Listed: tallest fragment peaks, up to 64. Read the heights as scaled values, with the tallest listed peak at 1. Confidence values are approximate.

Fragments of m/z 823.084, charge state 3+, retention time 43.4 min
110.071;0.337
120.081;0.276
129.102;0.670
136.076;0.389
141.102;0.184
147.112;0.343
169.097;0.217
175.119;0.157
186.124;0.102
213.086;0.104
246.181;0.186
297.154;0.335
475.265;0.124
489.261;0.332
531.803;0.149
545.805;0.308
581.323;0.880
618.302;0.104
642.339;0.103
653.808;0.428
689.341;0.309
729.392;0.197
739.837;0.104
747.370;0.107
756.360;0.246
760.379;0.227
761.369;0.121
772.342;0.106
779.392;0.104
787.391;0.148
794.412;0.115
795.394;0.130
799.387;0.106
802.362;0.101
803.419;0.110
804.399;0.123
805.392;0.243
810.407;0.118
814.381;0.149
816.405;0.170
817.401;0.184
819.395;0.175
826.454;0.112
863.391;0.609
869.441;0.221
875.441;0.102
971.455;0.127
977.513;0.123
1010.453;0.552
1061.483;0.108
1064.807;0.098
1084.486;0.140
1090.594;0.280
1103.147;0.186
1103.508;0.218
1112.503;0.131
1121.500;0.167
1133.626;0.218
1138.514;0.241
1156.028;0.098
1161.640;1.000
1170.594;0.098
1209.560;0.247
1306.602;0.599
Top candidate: KHERPESLLAPAQFCAAEQDVK
How sure: firm, 99%
PTMs: none | Molecular formula: C107H171N31O34S | Calculated mass: 2466.2325 Da | Explained intensity: 64% | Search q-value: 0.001 | Protein: Rho guanine nucleotide exchange factor 33 (Arhgef33, Q8BW86) | Residues: 553-574 | Taxon: Mus musculus | Measured neutral mass: 2466.230 Da
Identified fragments: 110.071 (imm H), 120.081 (imm F), 129.102 (y1-H2O), 141.102 (int(AP-CO)), 147.112 (y1), 169.097 (int(AP)), 246.181 (y2), 297.154 (int(PAQ)), 489.261 (y4), 545.805 (b9++), 581.323 (b10++), 618.302 (y5), 653.808 (y12++), 689.341 (y6), 729.392 (b13++), 760.379 (y7), 794.412 (b14-NH3++), 817.401 (precursor-NH3+++), 863.391 (y8), 977.513 (b8), 1010.453 (y9), 1090.594 (b9), 1121.500 (y10-NH3), 1138.514 (y10), 1161.640 (b10), 1209.560 (y11), 1306.602 (y12)

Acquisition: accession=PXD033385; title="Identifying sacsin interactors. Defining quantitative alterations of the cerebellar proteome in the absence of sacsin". The study covers Homo sapiens and Mus musculus. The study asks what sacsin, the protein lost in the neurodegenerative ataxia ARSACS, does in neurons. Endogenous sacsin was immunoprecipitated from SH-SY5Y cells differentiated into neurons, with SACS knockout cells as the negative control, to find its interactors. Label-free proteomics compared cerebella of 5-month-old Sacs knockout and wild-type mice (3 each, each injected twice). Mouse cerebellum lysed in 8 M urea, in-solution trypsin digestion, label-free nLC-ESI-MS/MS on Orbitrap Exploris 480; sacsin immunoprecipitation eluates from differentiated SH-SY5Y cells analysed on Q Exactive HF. Peptides were produced with trypsin as the protease. The spectra were recorded with HCD fragmentation.